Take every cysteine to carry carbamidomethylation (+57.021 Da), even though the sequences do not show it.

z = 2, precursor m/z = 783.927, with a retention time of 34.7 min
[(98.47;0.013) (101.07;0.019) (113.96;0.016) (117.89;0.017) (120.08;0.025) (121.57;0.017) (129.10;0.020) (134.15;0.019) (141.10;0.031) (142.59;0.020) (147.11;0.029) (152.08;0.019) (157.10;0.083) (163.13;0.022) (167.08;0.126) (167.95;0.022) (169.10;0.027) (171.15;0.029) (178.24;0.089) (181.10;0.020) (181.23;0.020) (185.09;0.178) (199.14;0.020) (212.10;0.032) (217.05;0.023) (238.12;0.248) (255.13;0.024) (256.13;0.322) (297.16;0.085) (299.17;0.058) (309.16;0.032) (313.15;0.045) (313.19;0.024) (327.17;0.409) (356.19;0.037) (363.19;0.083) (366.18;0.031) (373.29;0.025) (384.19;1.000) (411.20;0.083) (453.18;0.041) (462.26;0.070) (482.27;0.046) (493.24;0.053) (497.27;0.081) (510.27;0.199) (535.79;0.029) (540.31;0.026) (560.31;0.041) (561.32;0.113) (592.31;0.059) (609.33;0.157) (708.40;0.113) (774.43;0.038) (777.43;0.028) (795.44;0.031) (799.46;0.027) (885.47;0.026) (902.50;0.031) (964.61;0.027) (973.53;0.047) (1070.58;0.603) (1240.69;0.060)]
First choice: [Delta:H(2)C(2)]-ASAAGLPAQNVVVSEK (confidence 0.90)
Calculated mass: 1565.8413 Da
Explained intensity: 82%
Bond coverage: 12 of 15
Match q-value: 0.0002
Annotation: 101.07 imm. Q; 129.10 y(1)-H2O; 141.10 internal PA-CO; 147.11 y(1); 157.10 a(2); 167.08 b(2)-H2O; 169.10 internal PA; 171.15 internal VV-CO; 185.09 b(2); 199.14 internal VV; 238.12 b(3)-H2O; 256.13 b(3); 297.16 internal PAQ; 299.17 a(4); 309.16 b(4)-H2O; 313.19 internal NVV; 327.17 b(4); 356.19 a(5); 363.19 y(3); 366.18 b(5)-H2O; 384.19 b(5); 411.20 internal PAQN; 462.26 y(4); 497.27 b(6); 510.27 internal PAQNV; 535.79 y(10)++; 561.32 y(5); 609.33 internal PAQNVV; 774.43 y(7); 885.47 y(8)-NH3; 902.50 y(8); 973.53 y(9); 1070.58 y(10); 1240.69 y(12)

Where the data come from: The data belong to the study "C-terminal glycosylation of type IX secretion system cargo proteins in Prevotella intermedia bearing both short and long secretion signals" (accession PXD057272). The sample comes from Prevotella intermedia ATCC 25611 = DSM 20706. The sample: strain: ATCC 25611; medium: brain-heart infusion and tryptic soy broth with hemin, vitamin K and cysteine; time: 24 h growth. The protein sample was treated with trypsin for digestion. The experiment used Orbitrap Fusion Lumos as its mass spectrometer.